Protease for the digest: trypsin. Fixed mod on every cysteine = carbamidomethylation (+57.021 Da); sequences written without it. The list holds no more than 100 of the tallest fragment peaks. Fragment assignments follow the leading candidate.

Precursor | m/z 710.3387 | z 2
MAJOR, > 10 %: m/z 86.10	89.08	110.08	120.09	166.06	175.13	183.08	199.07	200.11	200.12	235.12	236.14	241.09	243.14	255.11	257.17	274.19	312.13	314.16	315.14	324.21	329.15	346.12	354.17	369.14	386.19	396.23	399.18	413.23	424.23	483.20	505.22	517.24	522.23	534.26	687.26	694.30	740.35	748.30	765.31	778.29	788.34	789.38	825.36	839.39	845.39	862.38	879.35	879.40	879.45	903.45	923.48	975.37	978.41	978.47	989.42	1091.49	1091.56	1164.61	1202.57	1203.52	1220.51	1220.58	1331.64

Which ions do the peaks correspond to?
{"b3": 329.15, "y5": 694.30, "y7": 879.40, "b2": 200.11, "y8": 978.47, "y10": 1220.58, "y2": 274.19, "y9": 1091.56, "y4-NH3": 517.24, "y4": 534.26, "y7-NH3": 862.38, "b4-H2O": 424.23, "y11-NH3": 1331.64, "y6-NH3": 748.30, "y10-H2O": 1202.57}

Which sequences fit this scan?
AQELVNACMEVR [very high, 99%]